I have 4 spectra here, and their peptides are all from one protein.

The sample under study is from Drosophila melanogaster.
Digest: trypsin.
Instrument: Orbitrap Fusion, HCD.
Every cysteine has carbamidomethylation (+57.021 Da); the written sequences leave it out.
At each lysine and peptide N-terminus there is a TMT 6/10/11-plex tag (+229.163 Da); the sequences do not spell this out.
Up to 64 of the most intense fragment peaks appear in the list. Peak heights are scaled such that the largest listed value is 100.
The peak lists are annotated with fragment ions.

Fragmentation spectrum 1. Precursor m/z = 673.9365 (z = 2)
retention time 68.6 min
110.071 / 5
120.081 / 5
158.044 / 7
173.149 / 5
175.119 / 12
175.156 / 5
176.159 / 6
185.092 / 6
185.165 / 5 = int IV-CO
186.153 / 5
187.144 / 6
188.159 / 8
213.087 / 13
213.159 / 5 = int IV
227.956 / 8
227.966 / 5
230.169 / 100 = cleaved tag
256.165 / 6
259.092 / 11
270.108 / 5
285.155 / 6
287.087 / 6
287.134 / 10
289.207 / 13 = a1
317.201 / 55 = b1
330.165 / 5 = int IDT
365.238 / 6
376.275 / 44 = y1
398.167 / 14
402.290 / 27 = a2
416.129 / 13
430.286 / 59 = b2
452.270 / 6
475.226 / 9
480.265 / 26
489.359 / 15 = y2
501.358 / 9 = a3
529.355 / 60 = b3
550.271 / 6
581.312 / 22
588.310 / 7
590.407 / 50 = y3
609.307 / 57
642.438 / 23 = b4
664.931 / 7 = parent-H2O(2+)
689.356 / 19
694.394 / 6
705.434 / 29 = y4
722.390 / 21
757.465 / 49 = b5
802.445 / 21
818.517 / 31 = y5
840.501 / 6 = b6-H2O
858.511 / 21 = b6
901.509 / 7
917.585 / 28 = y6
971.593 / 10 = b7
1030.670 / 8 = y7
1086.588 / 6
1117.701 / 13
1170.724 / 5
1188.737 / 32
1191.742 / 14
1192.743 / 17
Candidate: SIVIDTLK
Match confidence: near certain

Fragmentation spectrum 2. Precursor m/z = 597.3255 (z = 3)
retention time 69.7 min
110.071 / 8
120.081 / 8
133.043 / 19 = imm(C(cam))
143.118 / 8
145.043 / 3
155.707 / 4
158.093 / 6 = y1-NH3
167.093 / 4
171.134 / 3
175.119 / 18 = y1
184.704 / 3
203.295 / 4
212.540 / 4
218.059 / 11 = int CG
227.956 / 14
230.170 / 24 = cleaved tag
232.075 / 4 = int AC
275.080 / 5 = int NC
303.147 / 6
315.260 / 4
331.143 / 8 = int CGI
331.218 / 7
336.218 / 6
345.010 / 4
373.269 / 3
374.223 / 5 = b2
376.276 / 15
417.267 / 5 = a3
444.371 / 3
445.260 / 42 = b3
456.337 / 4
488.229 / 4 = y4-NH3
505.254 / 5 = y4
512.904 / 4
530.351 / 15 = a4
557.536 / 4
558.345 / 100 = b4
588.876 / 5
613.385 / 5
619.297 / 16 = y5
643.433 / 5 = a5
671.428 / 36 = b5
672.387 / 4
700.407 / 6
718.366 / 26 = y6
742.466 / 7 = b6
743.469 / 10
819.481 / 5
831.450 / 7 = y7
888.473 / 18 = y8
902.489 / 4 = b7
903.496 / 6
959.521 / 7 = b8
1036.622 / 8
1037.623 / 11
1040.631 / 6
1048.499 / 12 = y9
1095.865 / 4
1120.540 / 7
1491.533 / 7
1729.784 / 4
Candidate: SGALLACGIVNCGIR
Match confidence: near certain

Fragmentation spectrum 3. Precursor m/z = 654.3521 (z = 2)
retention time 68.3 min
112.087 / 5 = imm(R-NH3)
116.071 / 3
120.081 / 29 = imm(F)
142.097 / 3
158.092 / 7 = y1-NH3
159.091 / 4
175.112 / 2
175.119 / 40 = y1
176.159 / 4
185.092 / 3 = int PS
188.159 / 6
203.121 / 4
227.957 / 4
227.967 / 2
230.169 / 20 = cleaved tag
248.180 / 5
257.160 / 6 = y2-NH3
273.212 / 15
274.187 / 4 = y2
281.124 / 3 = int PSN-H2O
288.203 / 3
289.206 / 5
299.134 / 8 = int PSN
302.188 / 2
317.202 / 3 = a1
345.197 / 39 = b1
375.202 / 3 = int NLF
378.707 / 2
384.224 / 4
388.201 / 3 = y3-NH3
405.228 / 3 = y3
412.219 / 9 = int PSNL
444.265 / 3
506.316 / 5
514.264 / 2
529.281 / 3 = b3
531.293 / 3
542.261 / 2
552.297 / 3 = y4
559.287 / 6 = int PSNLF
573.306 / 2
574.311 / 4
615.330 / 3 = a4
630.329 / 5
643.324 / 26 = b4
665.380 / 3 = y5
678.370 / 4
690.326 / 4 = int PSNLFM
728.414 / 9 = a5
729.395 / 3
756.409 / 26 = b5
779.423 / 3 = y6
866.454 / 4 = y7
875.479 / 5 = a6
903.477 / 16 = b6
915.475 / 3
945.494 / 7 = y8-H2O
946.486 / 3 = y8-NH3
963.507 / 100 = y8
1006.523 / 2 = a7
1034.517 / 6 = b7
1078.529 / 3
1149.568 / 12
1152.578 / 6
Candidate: DPSNLFMVR
Match confidence: near certain

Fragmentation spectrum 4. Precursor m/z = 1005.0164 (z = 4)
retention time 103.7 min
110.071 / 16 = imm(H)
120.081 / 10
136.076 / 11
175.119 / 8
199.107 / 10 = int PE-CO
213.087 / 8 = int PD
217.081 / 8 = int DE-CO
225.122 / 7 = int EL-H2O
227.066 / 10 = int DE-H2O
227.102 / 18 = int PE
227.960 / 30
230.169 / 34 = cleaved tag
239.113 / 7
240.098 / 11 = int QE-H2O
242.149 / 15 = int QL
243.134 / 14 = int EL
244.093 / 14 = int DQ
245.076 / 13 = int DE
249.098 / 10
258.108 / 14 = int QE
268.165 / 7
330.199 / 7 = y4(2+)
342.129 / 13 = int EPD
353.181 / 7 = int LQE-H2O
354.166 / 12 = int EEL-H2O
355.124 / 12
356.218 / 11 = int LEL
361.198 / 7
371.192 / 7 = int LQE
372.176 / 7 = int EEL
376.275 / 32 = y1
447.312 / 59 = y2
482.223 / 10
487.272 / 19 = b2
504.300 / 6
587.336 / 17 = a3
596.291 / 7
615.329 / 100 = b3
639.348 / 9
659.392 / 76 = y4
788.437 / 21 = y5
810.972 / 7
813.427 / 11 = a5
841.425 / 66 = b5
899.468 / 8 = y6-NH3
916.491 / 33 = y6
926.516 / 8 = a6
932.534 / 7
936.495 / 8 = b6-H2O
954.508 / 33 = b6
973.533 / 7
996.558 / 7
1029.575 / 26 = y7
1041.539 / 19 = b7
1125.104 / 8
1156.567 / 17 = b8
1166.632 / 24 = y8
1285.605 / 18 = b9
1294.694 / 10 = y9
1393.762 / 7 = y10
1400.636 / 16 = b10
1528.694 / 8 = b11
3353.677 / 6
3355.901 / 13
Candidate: EQQPELSDEDQQLQEELELLVQHLQEPDAK
Match confidence: near certain

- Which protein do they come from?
  26S proteasome non-ATPase regulatory subunit 2 (Rpn1, Q9VW54).

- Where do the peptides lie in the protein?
  EQQPELSDEDQQLQEELELLVQHLQEPDAK (38-67), SGALLACGIVNCGIR (438-452), SIVIDTLK (491-498), DPSNLFMVR (766-774).

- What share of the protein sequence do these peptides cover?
  They account for 62 of the protein's 919 residues (7%).